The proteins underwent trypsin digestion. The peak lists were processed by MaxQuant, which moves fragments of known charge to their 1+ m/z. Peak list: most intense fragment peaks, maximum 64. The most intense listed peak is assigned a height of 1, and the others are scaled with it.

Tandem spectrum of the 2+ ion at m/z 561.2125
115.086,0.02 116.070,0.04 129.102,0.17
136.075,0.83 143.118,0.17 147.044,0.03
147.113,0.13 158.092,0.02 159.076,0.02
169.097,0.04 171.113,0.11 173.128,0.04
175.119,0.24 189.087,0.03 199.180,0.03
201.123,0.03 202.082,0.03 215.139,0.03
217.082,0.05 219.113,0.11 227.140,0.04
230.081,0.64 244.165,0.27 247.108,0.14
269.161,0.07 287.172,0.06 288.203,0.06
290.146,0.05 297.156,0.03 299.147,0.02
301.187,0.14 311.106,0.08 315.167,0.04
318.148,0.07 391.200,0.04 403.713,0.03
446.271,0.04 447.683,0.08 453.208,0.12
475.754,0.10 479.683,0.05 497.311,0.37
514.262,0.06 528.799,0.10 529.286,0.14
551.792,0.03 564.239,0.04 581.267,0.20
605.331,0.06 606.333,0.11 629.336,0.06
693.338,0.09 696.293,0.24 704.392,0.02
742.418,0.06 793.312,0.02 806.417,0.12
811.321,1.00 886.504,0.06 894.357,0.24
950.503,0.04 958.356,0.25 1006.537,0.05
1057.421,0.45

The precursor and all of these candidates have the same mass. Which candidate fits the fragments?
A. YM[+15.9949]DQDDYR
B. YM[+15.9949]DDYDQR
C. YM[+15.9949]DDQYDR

The peptide is YM[+15.9949]DDQYDR (C). Matches (b and y ions) = 7 for A, 7 for B and 9 for C.

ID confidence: 0.99
Fragment ions: 136.08 Imm-Y, 158.09 y1-NH3, 175.12 y1, 247.11 b2-CH4SO, 290.15 y2, 311.11 b2, 447.68 y7-CH4SO 2+, 453.21 y3, 479.68 y7 2+, 564.24 y4-NH3, 581.27 y4, 696.29 y5, 793.31 y6-H2O, 811.32 y6, 894.36 y7-CH4SO, 958.36 y7